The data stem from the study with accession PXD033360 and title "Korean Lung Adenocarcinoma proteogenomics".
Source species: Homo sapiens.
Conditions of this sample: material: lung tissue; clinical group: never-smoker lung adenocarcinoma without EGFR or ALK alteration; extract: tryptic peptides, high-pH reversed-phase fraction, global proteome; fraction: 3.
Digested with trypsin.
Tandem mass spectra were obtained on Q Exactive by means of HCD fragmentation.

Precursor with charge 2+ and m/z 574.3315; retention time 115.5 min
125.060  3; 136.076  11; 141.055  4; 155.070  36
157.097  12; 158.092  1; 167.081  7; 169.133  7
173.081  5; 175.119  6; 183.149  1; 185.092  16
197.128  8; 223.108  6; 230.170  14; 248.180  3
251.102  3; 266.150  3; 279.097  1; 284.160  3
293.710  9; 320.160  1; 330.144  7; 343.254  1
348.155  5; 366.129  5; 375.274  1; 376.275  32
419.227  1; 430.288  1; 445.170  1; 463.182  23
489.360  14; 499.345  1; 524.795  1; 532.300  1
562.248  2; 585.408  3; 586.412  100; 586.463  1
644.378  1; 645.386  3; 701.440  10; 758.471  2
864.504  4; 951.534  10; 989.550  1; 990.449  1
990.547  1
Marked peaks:
y1 +K[TMT6plex]: 376.28
y2 +L: 489.36
y3 +P: 586.41
y4 +D: 701.44
y5 +Y: 864.50
y6 +S: 951.53
y7++ +P: 524.80
b2 +VP: 197.13
b3 +S: 284.16
b5 +YD: 562.25
b3-H2O: 266.15
a2: 169.13
int PS-CO: 157.10
int PS-H2O: 167.08
int PS: 185.09
int SY-CO: 223.11
int SY: 251.10
int YD: 279.10
int PSY-H2O: 330.14
int PSY: 348.16
int SYD: 366.13
int PSYD: 463.18
imm(Y): 136.08
cleaved tag: 230.17
First choice: VPSYDPLK[TMT6plex]
Match confidence: 99%
Elemental formula: C51[13C]4H87N10[15N]O15
Precursor mass error: -0.3 ppm
Matched intensity: 77%
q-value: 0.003
Protein match: 5'-nucleotidase (NT5E, P21589)
Species: Homo sapiens
Measured neutral mass: 1146.648 Da